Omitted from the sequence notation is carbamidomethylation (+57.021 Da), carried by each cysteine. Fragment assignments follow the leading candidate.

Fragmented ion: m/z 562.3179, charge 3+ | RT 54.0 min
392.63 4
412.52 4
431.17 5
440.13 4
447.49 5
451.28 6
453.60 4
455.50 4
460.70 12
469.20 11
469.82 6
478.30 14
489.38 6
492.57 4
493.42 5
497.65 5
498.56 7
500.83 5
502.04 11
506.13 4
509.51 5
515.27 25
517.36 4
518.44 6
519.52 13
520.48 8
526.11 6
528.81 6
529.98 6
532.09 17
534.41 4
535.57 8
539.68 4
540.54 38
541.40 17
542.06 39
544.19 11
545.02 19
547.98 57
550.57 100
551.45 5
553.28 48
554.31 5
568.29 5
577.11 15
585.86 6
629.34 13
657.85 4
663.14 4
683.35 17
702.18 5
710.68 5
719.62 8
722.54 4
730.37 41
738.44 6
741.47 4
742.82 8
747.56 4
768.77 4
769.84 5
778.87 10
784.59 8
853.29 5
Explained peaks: {"y5": 515.27, "y6 +N": 629.34, "y7 +T": 730.37, "y8^2+ +K[Carbamyl]": 451.28, "y9^2+ +T": 502.04, "b6": 683.35, "b8^2+ +TK[Carbamyl]": 478.30, "b5-NH3": 553.28, "b8-H2O^2+": 469.20, "b5-NH3 13C": 554.31}
Sequences that fit: {"GQRIDLTK[Carbamyl]TNPGLTK": "90%"}
Modified residues: carbamylation on K8
Mass error: +3.0 ppm
Backbone bonds with an ion: 5 of 14
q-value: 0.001
Precursor neutral mass: 1683.932 Da
Residues whose order the peaks leave open: G1-L6, P11-K15

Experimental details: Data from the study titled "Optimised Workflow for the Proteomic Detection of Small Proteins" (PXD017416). The sample was obtained from Bacillus subtilis subsp. subtilis str. 168. Experimental condition: strain: 168 trp+; material: cells; extract: Lys-C digest; method: LTQ Orbitrap Elite, CID. The fragmentation method was CID. Fragments were measured at unit resolution, so match them within 0.5 m/z.